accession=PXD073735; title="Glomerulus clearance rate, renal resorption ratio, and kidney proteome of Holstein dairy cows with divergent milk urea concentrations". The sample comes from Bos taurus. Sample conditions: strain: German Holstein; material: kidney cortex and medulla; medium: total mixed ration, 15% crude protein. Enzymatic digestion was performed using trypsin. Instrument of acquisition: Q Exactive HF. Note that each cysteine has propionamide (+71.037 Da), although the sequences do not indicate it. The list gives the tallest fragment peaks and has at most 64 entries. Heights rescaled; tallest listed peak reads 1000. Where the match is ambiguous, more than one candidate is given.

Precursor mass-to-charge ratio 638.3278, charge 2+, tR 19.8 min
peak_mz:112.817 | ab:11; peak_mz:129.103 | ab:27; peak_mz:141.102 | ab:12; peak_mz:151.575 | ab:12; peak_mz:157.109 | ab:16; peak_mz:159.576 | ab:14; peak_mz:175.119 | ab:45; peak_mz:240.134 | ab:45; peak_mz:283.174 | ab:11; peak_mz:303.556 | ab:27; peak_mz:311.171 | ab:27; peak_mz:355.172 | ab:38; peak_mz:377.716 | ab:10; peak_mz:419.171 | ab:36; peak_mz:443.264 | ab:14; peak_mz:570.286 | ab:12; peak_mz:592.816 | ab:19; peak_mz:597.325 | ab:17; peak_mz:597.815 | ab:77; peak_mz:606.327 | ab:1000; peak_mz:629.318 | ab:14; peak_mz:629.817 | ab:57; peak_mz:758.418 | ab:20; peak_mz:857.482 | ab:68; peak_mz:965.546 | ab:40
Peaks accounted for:
y1-H2O 157.109
y1 175.119
b3-CH4SO 355.172
b3 419.171
prec-CH4SO^2 606.327
prec-H2O^2 629.318
prec-NH3^2 629.817
y8 758.418
y9 857.482
Peptide: RM[Oxidation]DVPSSAAAVR - probable, 90%
Modifications: oxidation on M2
Mass error: +0.7 ppm
Explained intensity: 78%
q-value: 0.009